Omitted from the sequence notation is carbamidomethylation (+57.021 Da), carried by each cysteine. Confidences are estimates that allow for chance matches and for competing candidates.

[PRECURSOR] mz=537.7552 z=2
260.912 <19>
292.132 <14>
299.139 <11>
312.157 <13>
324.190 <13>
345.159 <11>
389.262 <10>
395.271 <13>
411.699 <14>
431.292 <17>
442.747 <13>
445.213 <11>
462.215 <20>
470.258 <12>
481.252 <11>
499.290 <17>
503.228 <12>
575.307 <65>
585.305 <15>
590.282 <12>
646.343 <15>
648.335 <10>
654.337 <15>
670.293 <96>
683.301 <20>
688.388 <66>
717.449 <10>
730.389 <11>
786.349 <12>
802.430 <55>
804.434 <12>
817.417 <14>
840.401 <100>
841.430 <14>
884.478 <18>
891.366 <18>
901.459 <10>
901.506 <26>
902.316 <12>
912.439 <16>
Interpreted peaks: 670.293 = y5; 840.401 = y7; 292.132 = b3; 411.699 = y7-H2O 2+
Hits:
1. YAGLSTCFR, probability 90%
Residues the ladder does not order: Y1-A2, S5-R9

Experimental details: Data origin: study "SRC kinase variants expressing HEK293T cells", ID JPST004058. Taxonomy: Homo sapiens. Recorded for this sample: strain: HEK293T; material: cell lysate; extract: TiO2 phosphopeptide enrichment. The enzyme used for digestion was trypsin.